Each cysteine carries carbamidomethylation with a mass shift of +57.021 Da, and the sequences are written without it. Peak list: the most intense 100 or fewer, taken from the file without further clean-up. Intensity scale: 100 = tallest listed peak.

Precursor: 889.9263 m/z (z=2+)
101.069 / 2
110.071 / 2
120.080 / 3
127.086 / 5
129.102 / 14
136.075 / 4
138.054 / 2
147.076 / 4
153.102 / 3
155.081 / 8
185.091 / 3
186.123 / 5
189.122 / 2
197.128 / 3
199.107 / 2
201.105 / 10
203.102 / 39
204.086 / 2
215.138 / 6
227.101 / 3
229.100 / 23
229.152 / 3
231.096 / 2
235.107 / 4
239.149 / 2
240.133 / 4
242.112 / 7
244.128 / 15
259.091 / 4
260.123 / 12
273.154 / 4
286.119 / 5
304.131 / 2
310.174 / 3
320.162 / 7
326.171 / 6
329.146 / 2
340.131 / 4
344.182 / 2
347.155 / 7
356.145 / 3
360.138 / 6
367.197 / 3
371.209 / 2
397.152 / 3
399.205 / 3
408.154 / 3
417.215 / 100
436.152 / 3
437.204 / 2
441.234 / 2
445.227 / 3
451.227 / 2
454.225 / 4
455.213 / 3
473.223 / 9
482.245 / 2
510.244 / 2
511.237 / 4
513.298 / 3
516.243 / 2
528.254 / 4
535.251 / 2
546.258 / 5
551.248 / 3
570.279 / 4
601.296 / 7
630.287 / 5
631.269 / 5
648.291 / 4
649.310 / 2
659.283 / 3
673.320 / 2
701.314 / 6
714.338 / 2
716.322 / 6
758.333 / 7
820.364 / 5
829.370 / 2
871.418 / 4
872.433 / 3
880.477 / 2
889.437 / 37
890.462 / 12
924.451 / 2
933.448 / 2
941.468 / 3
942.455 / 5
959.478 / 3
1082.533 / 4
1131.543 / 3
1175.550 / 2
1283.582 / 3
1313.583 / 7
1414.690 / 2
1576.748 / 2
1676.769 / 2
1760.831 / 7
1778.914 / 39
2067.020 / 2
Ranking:
  QKEFDPTITDGSLSGPS [90%]
Theoretical neutral mass: 1777.8370 Da; Precursor error: +0.6 ppm; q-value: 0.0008; Precursor neutral mass: 1777.838 Da; Stretches of unproven order: Q1-D5, P6-T7, T9-D10, G11-L13, P16-S17
Fragment annotation: a(1) 101.069, immonium F 120.080, y(2)-H2O 185.091, y(2) 203.102, b(2)-H2O 239.149, b(2)-NH3 240.133, y(3)-H2O 242.112, y(3) 260.123, y(4)-H2O 329.146, y(4) 347.155, b(4)-NH3 516.243, b(5)-H2O 630.287, b(5)-NH3 631.269, b(5) 648.291, y(9) 820.364, b(7)-NH3 829.370, y(10) 933.448, b(8)-H2O 941.468, b(8)-NH3 942.455, b(8) 959.478, y(12) 1131.543, b(10) 1175.550, b(13)-H2O 1414.690, b(15) 1576.748

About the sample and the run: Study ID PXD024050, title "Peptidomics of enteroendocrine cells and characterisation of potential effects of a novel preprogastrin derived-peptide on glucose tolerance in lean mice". Organism: Mus musculus. Digestion: none; peptides measured without protease treatment. Instrument = Q Exactive.